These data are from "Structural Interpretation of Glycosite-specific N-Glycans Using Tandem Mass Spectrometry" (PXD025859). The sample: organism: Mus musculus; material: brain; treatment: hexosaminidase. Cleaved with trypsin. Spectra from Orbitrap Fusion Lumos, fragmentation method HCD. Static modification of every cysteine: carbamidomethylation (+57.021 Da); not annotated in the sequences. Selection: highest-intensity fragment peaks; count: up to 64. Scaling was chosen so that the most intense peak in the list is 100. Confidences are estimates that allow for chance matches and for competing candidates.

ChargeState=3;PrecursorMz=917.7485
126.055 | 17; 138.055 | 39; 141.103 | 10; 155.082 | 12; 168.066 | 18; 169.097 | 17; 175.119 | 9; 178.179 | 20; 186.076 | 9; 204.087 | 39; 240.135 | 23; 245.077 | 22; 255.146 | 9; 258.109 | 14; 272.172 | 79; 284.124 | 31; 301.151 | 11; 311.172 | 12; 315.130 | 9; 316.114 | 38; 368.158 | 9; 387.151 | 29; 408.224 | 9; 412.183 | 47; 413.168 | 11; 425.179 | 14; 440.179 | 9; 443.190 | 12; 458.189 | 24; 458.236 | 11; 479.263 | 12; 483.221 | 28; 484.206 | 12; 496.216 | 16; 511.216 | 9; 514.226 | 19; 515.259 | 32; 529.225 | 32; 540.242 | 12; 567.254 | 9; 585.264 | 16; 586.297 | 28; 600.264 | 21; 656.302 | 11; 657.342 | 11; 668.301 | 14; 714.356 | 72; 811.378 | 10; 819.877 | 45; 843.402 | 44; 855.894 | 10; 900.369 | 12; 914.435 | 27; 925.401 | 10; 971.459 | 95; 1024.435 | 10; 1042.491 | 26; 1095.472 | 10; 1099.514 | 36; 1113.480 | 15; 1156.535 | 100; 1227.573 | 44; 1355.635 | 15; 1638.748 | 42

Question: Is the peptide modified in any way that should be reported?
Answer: No reportable modification.

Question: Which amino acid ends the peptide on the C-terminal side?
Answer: R, that is, arginine.

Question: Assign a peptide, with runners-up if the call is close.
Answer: {"DEAAAAAGGEGAAAPGEQAGGAGAEGAAGGEPR": "99%"}

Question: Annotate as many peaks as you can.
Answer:
int AP-CO	141.103
int PG	155.082
int AP	169.097
y1	175.119
int AAP	240.135
b2	245.077
y2-NH3	255.146
int EQ	258.109
y2	272.172
int PGE	284.124
int AAAP	311.172
int GEQ	315.130
b3	316.114
b4	387.151
int PGEQ	412.183
b5-H2O	440.179
b5	458.189
y4	458.236
int PGEQA	483.221
b6-H2O	511.216
y5	515.259
b6	529.225
int PGEQAG	540.242
y6	586.297
b7	600.264
y8	714.356
y19 2+	819.877
y9	843.402
b11	900.369
y10	914.435
y11	971.459
b13-H2O	1024.435
y12	1042.491
b14-H2O	1095.472
y13	1099.514
b14	1113.480
y14	1156.535
y15	1227.573
y16	1355.635
y19	1638.748